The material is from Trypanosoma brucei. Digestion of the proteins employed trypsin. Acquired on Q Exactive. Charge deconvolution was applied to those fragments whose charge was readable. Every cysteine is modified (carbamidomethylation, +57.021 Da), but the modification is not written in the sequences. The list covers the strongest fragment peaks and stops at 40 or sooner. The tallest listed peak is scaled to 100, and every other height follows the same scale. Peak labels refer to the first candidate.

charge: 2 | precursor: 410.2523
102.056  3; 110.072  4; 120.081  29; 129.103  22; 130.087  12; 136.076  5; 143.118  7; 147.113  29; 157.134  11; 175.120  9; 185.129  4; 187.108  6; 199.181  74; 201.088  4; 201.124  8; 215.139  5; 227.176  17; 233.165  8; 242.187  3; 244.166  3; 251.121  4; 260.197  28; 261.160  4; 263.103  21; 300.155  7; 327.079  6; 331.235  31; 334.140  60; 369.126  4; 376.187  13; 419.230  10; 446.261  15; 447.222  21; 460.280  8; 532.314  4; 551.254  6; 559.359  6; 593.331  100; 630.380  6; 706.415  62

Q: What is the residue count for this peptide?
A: 7 amino acid residues.

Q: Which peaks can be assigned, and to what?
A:
ion	m/z
imm. F	120.081
y1-H2O+	129.103
y1-NH3+	130.087
y1+	147.113
AL-CO internal	157.134
AL internal	185.129
a2+	199.181
b2+	227.176
LF-CO internal	233.165
y2-H2O+	242.187
y2+	260.197
LF internal	261.160
FD internal	263.103
DAL internal	300.155
y3+	331.235
FDA internal	334.140
LFD internal	376.187
y4+	446.261
LFDA internal	447.222
y5+	593.331
y6+	706.415

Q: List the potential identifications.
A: ILFDALK
Probability: 99%

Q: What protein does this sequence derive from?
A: Peroxisomal membrane protein 4, putative (Tb09.160.0620, Q38FX7), residues 118 to 124.

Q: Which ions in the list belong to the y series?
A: y1, y2, y3, y4, y5 and y6.

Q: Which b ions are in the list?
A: b2.

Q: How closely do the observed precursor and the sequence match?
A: Error in ppm: -0.2 (calculated m/z 410.2524).